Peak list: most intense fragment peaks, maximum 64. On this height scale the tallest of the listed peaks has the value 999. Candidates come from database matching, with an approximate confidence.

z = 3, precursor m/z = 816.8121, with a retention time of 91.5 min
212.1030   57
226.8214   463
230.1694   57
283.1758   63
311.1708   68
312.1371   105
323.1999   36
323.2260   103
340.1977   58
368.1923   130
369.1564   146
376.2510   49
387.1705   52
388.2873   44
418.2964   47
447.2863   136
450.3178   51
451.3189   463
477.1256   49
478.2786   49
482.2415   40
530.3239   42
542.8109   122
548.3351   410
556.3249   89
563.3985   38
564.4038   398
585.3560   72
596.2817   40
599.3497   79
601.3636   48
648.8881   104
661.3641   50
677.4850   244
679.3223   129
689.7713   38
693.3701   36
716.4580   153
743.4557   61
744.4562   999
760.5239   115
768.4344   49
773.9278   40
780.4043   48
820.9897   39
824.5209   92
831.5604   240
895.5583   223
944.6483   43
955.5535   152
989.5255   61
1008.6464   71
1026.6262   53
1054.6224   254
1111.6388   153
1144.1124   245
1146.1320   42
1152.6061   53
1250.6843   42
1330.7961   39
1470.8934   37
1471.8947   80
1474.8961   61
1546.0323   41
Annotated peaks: 451.32 = y1 +K(+304.21); 564.40 = y2 +L; 677.49 = y3 +L; 824.52 = y4 +M(+15.99); 895.56 = y5 +A; 1008.65 = y6 +I; 376.25 = b1 +(+304.21)-A; 447.29 = b2 +A; 548.34 = b3 +T; 744.46 = b5 +PV; 955.55 = b8 +PGG; 1054.62 = b9 +V; 1111.64 = b10 +G; 760.52 = y4-CH4SO; 831.56 = y5-CH4SO; 944.65 = y6-CH4SO; 530.32 = b3-H2O; 716.46 = a5; 1026.63 = a9; 212.10 = internal-PGG; 311.17 = internal-VPGG; 368.19 = internal-PGGVG; 387.17 = internal-GPMT
Top candidate: (+304.21)-AATPVPGGVGPMTIAM(+15.99)LLK(+304.21), high, 99%
Modifications: a TMTpro tag on the N-terminus, oxidation on M16 and a TMTpro tag on K19; Formula: C98[13C]14H192N22[15N]4O29S2; Monoisotopic mass: 2447.4141 Da; Error: +0.1 ppm; Bonds covered: 13 of 18; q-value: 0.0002; Protein: Bifunctional protein FolD (folD, Q6MI74); Taxon: Bdellovibrio bacteriovorus; Observed mass: 2447.414 Da; Order taken from the database: P4-V5, P6-G8, P11-T13

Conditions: Biological source: Bdellovibrio bacteriovorus HD100. Conditions of this sample: strain: HD100 and K-12 MG1655; material: cell pellet; genotype: wild type; medium: Ca/HEPES buffer. The protease used was trypsin. Data were collected on Orbitrap Fusion Lumos.